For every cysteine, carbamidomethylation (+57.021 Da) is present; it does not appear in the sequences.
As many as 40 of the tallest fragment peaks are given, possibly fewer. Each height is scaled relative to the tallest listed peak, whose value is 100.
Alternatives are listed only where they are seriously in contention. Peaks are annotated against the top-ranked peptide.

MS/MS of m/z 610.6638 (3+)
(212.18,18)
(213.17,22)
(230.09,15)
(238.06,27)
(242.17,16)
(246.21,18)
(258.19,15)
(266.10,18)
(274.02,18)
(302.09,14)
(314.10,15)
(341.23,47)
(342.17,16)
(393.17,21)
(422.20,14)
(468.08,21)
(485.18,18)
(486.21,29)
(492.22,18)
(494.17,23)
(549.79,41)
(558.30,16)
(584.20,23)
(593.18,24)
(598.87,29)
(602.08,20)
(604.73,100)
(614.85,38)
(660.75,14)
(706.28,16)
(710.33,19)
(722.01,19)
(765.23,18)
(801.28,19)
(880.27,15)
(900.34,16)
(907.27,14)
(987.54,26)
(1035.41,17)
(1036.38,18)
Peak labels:
- y_2, 246.21
- y_3, 393.17
- y_4, 492.22
- y_6, 706.28
- y_8, 900.34
- y_10 2+, 558.30
- y_11 2+, 614.85
- y_13 2+, 722.01
- y_14 2+, 765.23
- y_15 2+, 801.28
- b_2, 230.09
- b_6, 602.08
- b_6-H2O, 584.20
- b_13-H2O 2+, 660.75
- b_14-H2O 2+, 710.33
- b_8 2+ or y_7 2+, 422.20
- b_10 2+ or y_9 2+, 494.17
- y_10-NH3 2+ or y_10-H2O 2+, 549.79
- y_9 or b_10, 987.54
- parent-H2O 3+, 604.73
First choice: QTASDVIQSGHTIVFVK, 99%
Calculated monoisotopic mass: 1828.9683 Da; Error: +0.7 ppm; Share of listed intensity explained: 55%; Backbone bonds with an ion: 10 of 16; Precursor neutral mass: 1828.970 Da; Residues whose order the peaks leave open: Q1-T2, D5-V6, Q8-S9, G10-H11, T12-I13, V16-K17

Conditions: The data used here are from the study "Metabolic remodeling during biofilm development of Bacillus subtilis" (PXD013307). organism=Bacillus subtilis subsp. subtilis NCIB 3610 = ATCC 6051 = DSM 10. Sample details: strain: NCIB 3610; material: pellicle biofilm cells; time: 32 h. Protein cleavage by trypsin. Fragment ions were generated by HCD. Low-resolution MS/MS; allow 0.5 m/z on fragment masses.